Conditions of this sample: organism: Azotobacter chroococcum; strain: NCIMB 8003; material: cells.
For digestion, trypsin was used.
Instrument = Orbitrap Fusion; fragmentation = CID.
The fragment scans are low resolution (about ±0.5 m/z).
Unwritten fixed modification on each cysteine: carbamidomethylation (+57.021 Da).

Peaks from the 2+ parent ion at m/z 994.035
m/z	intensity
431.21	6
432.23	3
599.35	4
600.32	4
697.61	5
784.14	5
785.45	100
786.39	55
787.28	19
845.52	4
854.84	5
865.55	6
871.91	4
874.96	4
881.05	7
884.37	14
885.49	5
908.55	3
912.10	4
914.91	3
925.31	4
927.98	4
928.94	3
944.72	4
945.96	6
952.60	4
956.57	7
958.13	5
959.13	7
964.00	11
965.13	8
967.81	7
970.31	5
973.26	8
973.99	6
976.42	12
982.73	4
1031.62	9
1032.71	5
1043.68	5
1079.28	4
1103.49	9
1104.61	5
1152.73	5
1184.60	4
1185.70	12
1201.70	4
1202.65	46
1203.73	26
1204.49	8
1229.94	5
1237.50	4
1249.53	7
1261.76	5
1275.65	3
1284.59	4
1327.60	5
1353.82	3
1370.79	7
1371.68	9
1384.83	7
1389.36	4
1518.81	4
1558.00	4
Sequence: ALTAIEQTQFVPAWGQAR (highly likely)
Explained intensity: 54%
Bond coverage: 4 of 17
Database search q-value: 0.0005
Neutral mass: 1986.055 Da
Stretches of unproven order: A1-Q9, P12-W14, G15-R18
Interpreted peaks: y4 (431.21), y7 (785.45), y7 isotope (786.39), y8 (884.37), y8 isotope (885.49), b9 (956.57), y9 (1031.62), y9 isotope (1032.71), b10 (1103.49), b10 isotope (1104.61), b11-H2O (1184.60), b11-NH3 (1185.70), b11 (1202.65), b11 isotope (1203.73), b13-NH3 (1353.82), y12-NH3 (1371.68)